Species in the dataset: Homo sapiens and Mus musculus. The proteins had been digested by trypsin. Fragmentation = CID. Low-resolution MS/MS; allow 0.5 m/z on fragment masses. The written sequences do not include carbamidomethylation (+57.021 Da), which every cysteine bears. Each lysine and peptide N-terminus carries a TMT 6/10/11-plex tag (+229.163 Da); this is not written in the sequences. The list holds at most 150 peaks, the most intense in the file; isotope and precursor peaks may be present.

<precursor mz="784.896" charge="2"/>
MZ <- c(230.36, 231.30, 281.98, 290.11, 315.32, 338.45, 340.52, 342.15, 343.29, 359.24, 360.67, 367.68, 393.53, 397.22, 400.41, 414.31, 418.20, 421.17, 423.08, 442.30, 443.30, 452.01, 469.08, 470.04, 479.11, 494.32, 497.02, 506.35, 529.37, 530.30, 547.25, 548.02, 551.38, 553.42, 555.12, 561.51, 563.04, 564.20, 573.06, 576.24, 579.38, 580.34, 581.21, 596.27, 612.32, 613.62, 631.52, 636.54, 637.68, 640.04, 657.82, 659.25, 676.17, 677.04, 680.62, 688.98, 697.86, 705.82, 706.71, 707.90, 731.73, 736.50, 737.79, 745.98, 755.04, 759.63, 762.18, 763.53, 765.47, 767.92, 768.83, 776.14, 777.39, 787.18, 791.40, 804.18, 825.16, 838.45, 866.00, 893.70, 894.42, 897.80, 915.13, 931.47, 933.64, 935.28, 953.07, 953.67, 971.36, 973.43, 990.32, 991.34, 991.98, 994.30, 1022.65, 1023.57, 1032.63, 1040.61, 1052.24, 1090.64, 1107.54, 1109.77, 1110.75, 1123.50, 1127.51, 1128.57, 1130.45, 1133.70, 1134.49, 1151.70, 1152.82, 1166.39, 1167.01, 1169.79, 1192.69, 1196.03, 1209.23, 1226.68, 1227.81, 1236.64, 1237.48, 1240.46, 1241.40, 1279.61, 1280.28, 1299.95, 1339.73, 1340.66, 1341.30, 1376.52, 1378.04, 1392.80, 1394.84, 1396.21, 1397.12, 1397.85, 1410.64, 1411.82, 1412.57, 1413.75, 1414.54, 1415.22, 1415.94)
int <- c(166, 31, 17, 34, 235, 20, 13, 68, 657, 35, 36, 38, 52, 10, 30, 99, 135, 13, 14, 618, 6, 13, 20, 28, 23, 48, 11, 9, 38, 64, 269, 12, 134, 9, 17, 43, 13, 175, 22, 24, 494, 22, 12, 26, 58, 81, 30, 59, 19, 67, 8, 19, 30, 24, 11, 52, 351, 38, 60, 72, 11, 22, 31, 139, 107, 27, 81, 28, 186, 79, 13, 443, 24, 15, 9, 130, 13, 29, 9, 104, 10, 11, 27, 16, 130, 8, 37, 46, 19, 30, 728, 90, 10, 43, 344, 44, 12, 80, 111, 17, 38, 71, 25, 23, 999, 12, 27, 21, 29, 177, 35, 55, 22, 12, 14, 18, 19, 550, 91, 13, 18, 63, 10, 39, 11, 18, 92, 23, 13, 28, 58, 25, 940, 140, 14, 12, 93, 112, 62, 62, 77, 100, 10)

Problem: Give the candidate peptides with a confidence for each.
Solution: LVHGEQEEQDR
Confidence: 99%

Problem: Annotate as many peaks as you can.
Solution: 290.11 -> y2, 315.32 -> a1, 343.29 -> b1, 414.31 -> a2, 418.20 -> y3, 442.30 -> b2, 443.30 -> b2 iso1, 530.30 -> y4-17, 547.25 -> y4, 551.38 -> a3, 561.51 -> b3-18, 564.20 -> y9^2, 579.38 -> b3, 580.34 -> b3 iso1, 636.54 -> b4, 637.68 -> b4 iso1, 697.86 -> b10^2, 765.47 -> b5, 776.14 -> precursor-18^2, 804.18 -> y6, 893.70 -> b6, 933.64 -> y7, 973.43 -> y8-17, 990.32 -> y8, 991.34 -> y8 iso1, 1022.65 -> b7, 1023.57 -> b7 iso1, 1127.51 -> y9, 1128.57 -> y9 iso1, 1133.70 -> b8-18, 1151.70 -> b8, 1152.82 -> b8 iso1, 1226.68 -> y10, 1227.81 -> y10 iso1, 1279.61 -> b9, 1394.84 -> b10

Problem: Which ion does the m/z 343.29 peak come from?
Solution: The ion at m/z 343.29 is b1, corresponding to the first residue (L), charge 1+.

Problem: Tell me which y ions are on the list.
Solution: y2, y3, y4, y6, y7, y8, y9 and y10.

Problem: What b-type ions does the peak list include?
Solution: b1, b2, b3, b4, b5, b6, b7, b8, b9 and b10.